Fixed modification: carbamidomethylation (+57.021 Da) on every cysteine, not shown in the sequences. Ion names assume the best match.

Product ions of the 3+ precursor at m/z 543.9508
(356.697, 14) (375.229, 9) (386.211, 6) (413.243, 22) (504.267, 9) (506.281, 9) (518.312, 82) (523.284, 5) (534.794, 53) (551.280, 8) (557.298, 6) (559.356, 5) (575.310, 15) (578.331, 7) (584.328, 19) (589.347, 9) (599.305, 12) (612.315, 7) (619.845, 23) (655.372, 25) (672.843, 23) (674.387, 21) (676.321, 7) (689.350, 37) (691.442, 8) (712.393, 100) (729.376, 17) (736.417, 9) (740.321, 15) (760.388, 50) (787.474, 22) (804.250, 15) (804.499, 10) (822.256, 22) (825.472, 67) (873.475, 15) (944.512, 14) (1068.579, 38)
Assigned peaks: {"375.23": "y3+", "504.27": "y4+", "575.31": "y5+", "689.35": "y6+", "760.39": "y7+", "873.48": "y8+", "944.51": "y9+", "557.30": "b5+"}
Best hit: NISELEALANAEVEK
Estimated probability: 0.99
Calculated mass: 1628.8257 Da | Precursor mass error: +3.0 ppm | Share of listed intensity explained: 19% | Cleavages seen: 8 of 14 | Observed mass: 1628.831 Da | Stretches of unproven order: N1-L5, V13-K15

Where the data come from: Sample: Arabidopsis thaliana. Experimental condition: strain: Col-0; time: 2.5 weeks growth; medium: soil, 16 hour photoperiod. Proteins were digested with trypsin. Tandem mass spectra were obtained on Q Exactive.